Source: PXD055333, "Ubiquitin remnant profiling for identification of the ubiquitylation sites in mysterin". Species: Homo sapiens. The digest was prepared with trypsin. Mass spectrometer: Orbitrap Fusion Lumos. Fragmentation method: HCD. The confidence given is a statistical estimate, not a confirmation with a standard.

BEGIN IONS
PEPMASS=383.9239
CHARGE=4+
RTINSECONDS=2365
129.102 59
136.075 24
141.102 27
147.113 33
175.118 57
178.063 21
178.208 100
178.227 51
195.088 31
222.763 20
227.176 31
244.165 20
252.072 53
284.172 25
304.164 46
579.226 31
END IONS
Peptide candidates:
  GHPLC[Carbamidomethyl]K[GG]FC[Carbamidomethyl]DER [90%]
Chemical formula: C63H97N21O20S2 | Monoisotopic mass: 1531.6660 Da | Bond coverage: 4 of 10 | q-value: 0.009 | Protein's organism: Homo sapiens
Marked peaks:
  175.118 y1+ +R
  304.164 y2+ +E
  579.226 y4+ +C[Carbamidomethyl]D
  195.088 b2+ +GH